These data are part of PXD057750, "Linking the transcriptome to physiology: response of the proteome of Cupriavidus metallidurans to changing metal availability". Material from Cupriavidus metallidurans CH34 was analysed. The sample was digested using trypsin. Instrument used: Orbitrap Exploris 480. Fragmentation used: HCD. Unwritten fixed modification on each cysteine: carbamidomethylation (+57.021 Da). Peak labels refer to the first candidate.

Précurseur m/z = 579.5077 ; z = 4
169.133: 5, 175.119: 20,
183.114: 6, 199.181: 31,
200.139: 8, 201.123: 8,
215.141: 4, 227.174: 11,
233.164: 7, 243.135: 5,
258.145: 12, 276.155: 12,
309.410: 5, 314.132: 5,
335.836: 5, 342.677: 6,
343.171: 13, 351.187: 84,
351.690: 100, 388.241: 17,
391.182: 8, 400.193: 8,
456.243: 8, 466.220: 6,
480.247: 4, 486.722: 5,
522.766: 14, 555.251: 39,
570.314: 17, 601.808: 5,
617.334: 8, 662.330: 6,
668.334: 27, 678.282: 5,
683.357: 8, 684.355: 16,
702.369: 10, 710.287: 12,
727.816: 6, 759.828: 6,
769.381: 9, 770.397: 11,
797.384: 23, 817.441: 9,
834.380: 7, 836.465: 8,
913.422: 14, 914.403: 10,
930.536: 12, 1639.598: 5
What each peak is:
- 276.155: y2+ +EK
- 391.182: y3+ +D
- 662.330: y6+ +SAL
- 834.380: y8+ +GD
- 710.287: y13++
- 759.828: y14++ +V
- 343.171: b3+ +DRA
- 555.251: b5+ +PD
- 668.334: b6+ +L
- 797.384: b7+ +E
- 258.145: y2-H2O+
- 769.381: a7+
Proposed peptide: DRAPDLEVDGEM(ox)HGDSALDEK (90%)
Precursor mass error: -0.1 ppm
Matched intensity: 25%
Cleavages seen: 9 of 20
Protein: Fused malic enzyme oxidoreductase phosphotransacetylase (maeB1, Q1LIV8)
Species: Cupriavidus metallidurans
Precursor neutral mass: 2314.002 Da
Order not fixed by the main ion series: D1-A3, P4-D5, D9-H13, G14-D15, S16-L18, E20-K21